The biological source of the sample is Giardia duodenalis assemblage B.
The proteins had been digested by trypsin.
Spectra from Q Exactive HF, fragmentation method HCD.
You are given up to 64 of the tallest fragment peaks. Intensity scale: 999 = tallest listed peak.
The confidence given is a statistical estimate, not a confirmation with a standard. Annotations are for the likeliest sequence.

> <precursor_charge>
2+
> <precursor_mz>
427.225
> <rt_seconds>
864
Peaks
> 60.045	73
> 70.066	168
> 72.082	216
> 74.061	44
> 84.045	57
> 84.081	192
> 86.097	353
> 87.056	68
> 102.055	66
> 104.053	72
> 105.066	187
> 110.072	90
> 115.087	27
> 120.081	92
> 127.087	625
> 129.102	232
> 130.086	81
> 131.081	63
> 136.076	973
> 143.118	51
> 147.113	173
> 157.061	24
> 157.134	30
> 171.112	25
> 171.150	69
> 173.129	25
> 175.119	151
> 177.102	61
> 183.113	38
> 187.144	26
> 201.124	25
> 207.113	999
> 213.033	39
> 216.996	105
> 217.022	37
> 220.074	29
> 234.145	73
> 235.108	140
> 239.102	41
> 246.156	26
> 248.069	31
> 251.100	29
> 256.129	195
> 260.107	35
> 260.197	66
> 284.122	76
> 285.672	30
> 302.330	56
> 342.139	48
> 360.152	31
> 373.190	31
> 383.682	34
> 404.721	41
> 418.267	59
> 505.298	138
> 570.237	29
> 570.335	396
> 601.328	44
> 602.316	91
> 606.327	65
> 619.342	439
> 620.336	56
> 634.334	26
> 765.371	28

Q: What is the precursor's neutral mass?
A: 852.435 Da, where the mass equals 2 times (m/z − 1.00728).

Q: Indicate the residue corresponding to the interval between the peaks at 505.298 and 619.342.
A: Peak-to-peak difference 114.044; matches asparagine (N), residue mass 114.043.

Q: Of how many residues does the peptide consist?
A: 8 residues.

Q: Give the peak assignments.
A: [(147.113, "y1+"), (260.197, "y2+"), (418.267, "y4+"), (505.298, "y5+"), (619.342, "y6+"), (235.108, "b2+"), (129.102, "y1-H2O+"), (130.086, "y1-NH3+"), (201.124, "y4-NH3++"), (601.328, "y6-H2O+"), (602.316, "y6-NH3+"), (207.113, "a2+"), (360.152, "int(NSGT)"), (60.045, "S immonium"), (74.061, "T immonium"), (84.081, "K-NH3 immonium"), (86.097, "L/I immonium"), (87.056, "N immonium"), (136.076, "Y immonium")]

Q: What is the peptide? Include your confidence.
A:
* AYNSGTLK 99%

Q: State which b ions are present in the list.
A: b2.